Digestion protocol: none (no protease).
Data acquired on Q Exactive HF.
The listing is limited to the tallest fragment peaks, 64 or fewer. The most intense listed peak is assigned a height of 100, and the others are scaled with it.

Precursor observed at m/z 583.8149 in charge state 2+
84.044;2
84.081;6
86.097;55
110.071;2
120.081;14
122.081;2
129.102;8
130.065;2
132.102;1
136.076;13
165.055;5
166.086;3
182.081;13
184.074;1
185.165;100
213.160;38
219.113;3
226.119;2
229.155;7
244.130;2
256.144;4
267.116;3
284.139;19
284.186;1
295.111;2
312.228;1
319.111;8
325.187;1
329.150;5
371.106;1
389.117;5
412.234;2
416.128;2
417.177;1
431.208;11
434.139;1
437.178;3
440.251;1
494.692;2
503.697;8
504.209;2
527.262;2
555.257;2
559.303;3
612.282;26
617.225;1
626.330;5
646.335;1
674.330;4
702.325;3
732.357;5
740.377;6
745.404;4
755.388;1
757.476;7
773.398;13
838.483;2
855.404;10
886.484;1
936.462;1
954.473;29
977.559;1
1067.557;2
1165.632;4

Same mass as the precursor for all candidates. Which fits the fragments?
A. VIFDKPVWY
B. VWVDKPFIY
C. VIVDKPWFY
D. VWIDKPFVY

The answer is C. Number of matched b and y ions: 4 for A, 2 for B, 10 for C and 3 for D.

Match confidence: 99%
Marked peaks:
182.081	y1
329.150	y2
612.282	y4
740.377	y5
855.404	y6
954.473	y7
1067.557	y8
213.160	b2
312.228	b3
838.483	b7
936.462	y7-H2O
185.165	a2
244.130	int DK
256.144	int PW-CO
284.139	int PW
412.234	int KPW
431.208	int PWF
440.251	int VDKP
527.262	int DKPW
559.303	int KPWF
84.081	immonium K-NH3
86.097	immonium L/I
120.081	immonium F
136.076	immonium Y